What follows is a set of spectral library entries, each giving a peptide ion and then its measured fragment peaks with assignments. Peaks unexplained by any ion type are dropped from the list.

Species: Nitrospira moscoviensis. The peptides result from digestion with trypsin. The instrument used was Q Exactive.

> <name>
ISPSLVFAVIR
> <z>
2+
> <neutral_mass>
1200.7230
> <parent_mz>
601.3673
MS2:
(86.10, 1.000) L/I immonium
(120.08, 0.141) F immonium
(143.12, 0.069) internal AV-28
(157.10, 0.268) internal SP-28
(167.08, 0.274) internal SP-18
(171.11, 0.037) internal AV
(173.13, 0.335) a2
(175.12, 0.338) y1
(185.09, 0.490) internal SP
(185.16, 0.068) internal LV-28
(201.12, 0.251) b2
(213.16, 0.047) internal LV
(254.11, 0.068) internal SPS-18
(270.18, 0.035) a3
(271.18, 0.059) y2-17
(272.12, 0.038) internal SPS
(280.16, 0.266) b3-18
(288.20, 0.065) y2
(298.17, 0.310) b3
(318.18, 0.055) internal VFA
(367.20, 0.049) b4-18
(370.24, 0.042) y3-17
(387.27, 0.065) y3
(397.24, 0.095) internal PSLV
(458.31, 0.224) y4
(501.31, 0.110) y9(2+)
(605.37, 0.744) y5
(704.44, 0.683) y6
(817.52, 0.419) y7
(886.55, 0.041) y8-18
(904.56, 0.452) y8
(914.53, 0.067) b9
(1001.61, 0.386) y9
Probability: 0.99

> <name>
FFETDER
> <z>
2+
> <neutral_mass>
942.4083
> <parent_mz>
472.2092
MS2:
(74.06, 0.014) T immonium
(84.04, 0.019) E-18 immonium
(102.06, 0.024) E immonium
(112.09, 0.019) R-17 immonium
(120.08, 1.000) F immonium
(158.09, 0.025) y1-17
(175.12, 0.133) y1
(249.12, 0.024) internal FE-28
(267.15, 0.238) a2
(277.12, 0.016) internal FE
(287.13, 0.015) y2-17
(295.14, 0.030) b2
(304.16, 0.307) y2
(419.19, 0.017) y3
(520.24, 0.063) y4
(631.26, 0.029) y5-18
(649.28, 0.164) y5
(796.34, 0.061) y6
Probability: 0.99

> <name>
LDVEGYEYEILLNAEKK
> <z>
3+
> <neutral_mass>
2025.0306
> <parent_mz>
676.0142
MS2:
(147.11, 0.197) y1
(201.12, 0.728) a2
(229.12, 1.000) b2
(229.14, 0.168) y4-18(2+)
(275.21, 0.247) y2
(286.14, 0.144) internal VEG
(328.19, 0.126) b3
(350.13, 0.327) internal EGY
(422.16, 0.172) internal EYE
(589.33, 0.276) y5
(702.41, 0.350) y6
(815.50, 0.549) y7
(928.58, 0.321) y8
(1057.62, 0.331) y9
(1220.69, 0.351) y10
(1331.72, 0.174) y11-18
(1349.72, 0.217) y11
Probability: 0.99